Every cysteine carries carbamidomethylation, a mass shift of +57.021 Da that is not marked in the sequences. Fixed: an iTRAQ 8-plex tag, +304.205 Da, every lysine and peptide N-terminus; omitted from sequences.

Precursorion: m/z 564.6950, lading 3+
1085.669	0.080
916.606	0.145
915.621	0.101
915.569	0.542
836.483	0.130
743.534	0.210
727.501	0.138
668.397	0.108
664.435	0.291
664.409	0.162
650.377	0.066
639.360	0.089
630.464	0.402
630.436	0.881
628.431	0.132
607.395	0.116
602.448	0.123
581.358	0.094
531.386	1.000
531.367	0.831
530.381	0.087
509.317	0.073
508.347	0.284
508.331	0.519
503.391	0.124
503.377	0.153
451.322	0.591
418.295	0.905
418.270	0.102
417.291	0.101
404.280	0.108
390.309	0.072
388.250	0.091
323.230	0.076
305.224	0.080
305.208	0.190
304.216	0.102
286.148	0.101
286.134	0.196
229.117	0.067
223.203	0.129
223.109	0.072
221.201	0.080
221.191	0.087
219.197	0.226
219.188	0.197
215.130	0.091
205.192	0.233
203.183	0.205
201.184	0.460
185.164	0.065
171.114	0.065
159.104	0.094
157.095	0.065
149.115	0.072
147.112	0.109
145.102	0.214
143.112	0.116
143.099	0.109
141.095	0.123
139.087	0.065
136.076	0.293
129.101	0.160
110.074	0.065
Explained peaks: y1+ +K 451.32 | y2+ +G 508.35 | y4+ +GV 664.44 | y9++ 581.36 | b1+ +L 418.30 | b2+ +L 531.39 | b4+ +VI 743.53 | b6+ +GD 915.57 | b8+ +LG 1085.67 | a1+ 390.31 | a2+ 503.39 | a3+ 602.45
Peptide matches:
* LLVIGDLGVGK | 99%
PTMs: only the fixed ones
Molecular formula: C64[13C]14H138N18[15N]2O20
Monoisotopic mass: 1691.0807 Da
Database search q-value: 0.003
Protein match: Ras-related protein Rab (RAB38, A0ABI7Y4F7)
Protein positions: 12-22
Protein's organism: Felis catus

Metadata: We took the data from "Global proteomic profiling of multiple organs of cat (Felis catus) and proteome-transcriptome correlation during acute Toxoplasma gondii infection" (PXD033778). The material is from Felis catus. Conditions of this sample: time: 7 days post-infection. The peptides result from digestion with trypsin. The data come from TripleTOF 5600.